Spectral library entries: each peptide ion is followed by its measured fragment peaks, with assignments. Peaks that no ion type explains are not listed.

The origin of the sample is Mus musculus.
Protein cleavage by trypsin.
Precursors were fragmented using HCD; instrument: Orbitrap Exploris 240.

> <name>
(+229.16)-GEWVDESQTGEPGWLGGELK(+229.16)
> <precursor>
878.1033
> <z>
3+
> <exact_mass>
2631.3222
m/e, abundance, Ion
155.079, 14, int PG
159.074, 6, int TG
159.089, 50, imm. W
187.069, 4, int GE
215.099, 2, int VD
216.095, 4, int SQ
216.110, 3, int GW-CO
217.079, 2, int ES
230.167, 17, cleaved tag
244.104, 6, int GW
245.073, 7, int DE
287.187, 2, b1
288.115, 3, int TGE
341.156, 29, int PGW
376.270, 25, y1
388.233, 3, a2
416.228, 16, b2
454.238, 6, int PGWL
489.352, 24, y2
574.310, 8, a3
593.336, 6, y9(2+)
602.305, 34, b3
618.393, 8, y3
673.376, 8, a4
675.413, 22, y4
701.370, 35, b4
714.424, 2, y5-H2O
732.433, 100, y5
816.395, 57, b5
845.516, 46, y6
917.442, 8, a6
945.436, 34, b6
1004.473, 4, a7
1014.457, 8, b7-H2O
1031.592, 6, y7
1032.467, 17, b7
1088.612, 8, y8
1132.529, 6, a8
1142.513, 4, b8-H2O
1160.523, 14, b8
1185.663, 28, y9
1233.573, 2, a9
1243.557, 3, b9-H2O
1261.568, 5, b9
1300.575, 2, b10-H2O
1318.589, 8, b10
1419.636, 10, a11
1430.614, 2, b11-NH3
1447.630, 19, b11
END
Confidence: 99%

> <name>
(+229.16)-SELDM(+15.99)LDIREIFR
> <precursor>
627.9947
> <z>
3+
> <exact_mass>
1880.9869
m/e, abundance, Ion
120.079, 26, imm. F
175.116, 19, y1
230.166, 23, cleaved tag
417.247, 100, y6(2+)
446.237, 13, b2
564.305, 17, y4
606.659, 14, p-CH4SO(3+)
674.344, 57, b4
703.376, 16, y5-NH3
757.381, 15, b5-CH4SO
931.480, 16, y7-NH3
985.488, 35, b7-CH4SO
END
Confidence: 99%

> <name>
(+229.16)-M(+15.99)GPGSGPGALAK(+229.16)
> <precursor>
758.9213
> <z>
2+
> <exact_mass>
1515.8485
m/e, abundance, Ion
230.166, 24, cleaved tag
370.223, 5, b2-CH4SO
376.270, 11, y1
377.200, 4, b1
434.220, 1, b2
447.306, 10, y2
524.295, 3, b4-CH4SO
542.313, 2, y10(2+)
560.388, 8, y3
570.822, 1, y11(2+)
611.326, 5, b5-CH4SO
631.424, 3, y4
668.346, 6, b6-CH4SO
688.443, 2, y5
726.920, 100, p-CH4SO(2+)
732.342, 2, b6
785.495, 13, y6
822.417, 3, b8-CH4SO
842.516, 15, y7
893.453, 7, b9-CH4SO
929.548, 5, y8
957.451, 1, b9
986.573, 2, y9
1006.535, 7, b10-CH4SO
1077.571, 5, b11-CH4SO
1083.617, 8, y10
1140.638, 11, y11
END
Confidence: 99%

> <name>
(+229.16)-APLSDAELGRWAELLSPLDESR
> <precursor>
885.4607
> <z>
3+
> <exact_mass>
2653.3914
m/e, abundance, Ion
112.085, 7, imm. R-NH3
158.090, 10, y1-NH3
159.089, 21, imm. W
175.116, 33, y1
183.146, 19, int PL-CO
201.084, 6, int AE
211.141, 12, int PL
230.167, 100, cleaved tag
262.147, 52, y2
273.208, 49, a1
301.202, 55, b1
326.166, 15, int PLD
391.188, 50, y3
413.196, 8, int PLSD
455.206, 7, int PLDE
483.341, 6, a3
511.336, 7, b3
620.339, 9, b10(2+)
699.319, 7, y6-NH3
713.391, 41, b5
716.344, 22, y6
756.432, 10, a6
784.428, 11, b6
803.377, 21, y7
813.414, 25, b13(2+)
869.954, 6, b14(2+)
870.456, 12, b14(2+) 13C
871.448, 21, y15(2+)
871.952, 26, y15(2+) 13C
913.468, 27, b7
916.462, 19, y8
926.498, 7, b15(2+)
926.999, 11, b15(2+) 13C
961.503, 13, b16-NH3(2+)
970.012, 9, b16(2+)
970.510, 16, b16(2+) 13C
971.488, 35, y17(2+)
1026.545, 7, b8
1029.544, 18, y9
1072.514, 8, y19(2+)
1132.587, 7, b19(2+)
1158.582, 11, y10
1169.077, 9, y21-NH3(2+)
1177.580, 39, y21(2+)
1222.646, 13, b10-NH3
1229.613, 20, y11
1415.695, 14, y12
END
Confidence: 99%